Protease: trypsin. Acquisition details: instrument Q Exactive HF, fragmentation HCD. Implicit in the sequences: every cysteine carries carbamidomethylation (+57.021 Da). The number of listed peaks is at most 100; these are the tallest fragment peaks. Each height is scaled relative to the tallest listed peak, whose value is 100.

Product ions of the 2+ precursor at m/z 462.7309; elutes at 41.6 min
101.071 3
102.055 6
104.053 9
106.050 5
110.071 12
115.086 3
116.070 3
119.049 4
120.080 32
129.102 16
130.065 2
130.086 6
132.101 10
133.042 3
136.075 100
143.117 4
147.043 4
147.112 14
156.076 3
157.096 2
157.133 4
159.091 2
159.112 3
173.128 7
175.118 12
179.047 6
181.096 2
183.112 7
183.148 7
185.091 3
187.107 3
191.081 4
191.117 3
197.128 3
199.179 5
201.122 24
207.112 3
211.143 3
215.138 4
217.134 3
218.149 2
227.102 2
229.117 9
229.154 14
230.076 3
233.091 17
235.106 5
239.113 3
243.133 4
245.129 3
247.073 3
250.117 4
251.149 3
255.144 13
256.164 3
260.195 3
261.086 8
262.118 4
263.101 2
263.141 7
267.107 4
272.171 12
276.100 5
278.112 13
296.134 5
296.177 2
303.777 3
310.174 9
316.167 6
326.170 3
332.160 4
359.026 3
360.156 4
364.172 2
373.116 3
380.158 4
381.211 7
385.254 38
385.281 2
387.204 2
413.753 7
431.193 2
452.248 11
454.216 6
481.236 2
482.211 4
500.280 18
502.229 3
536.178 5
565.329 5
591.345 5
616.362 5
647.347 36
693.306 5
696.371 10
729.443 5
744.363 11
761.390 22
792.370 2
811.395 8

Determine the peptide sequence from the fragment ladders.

Converting the precursor at m/z 462.7309 (2+) to neutral mass gives 923.447 Da.

Reading the y ions from the C-terminus, with water plus a proton (19.018) as the start:
y1 175.118: +156.100 = R
y2 272.171: +97.053 = P
y3 385.254: +113.083 = L/I
y4 500.280: +115.026 = D
y5 647.347: +147.067 = F
y6 761.390: +114.043 = N
From: last y ion; to: whole peptide (MH+); difference: 163.06 = Y

The matched peptide is YNFDLPR, calculated mass 923.450 Da. The ladders do not distinguish L from I.

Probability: 99%
Fragment assignments: 175.118 = y1, 272.171 = y2, 385.254 = y3, 500.280 = y4, 647.347 = y5, 761.390 = y6, 278.112 = b2, 255.144 = y2-NH3, 744.363 = y6-NH3, 261.086 = b2-NH3, 250.117 = a2, 454.216 = parent-NH3^2, 183.148 = int(LP-CO), 201.122 = int(DL-CO), 211.143 = int(LP), 229.117 = int(DL), 235.106 = int(FD-CO), 262.118 = int(NF), 263.101 = int(FD), 326.170 = int(DLP), 120.080 = imm(F), 136.075 = imm(Y)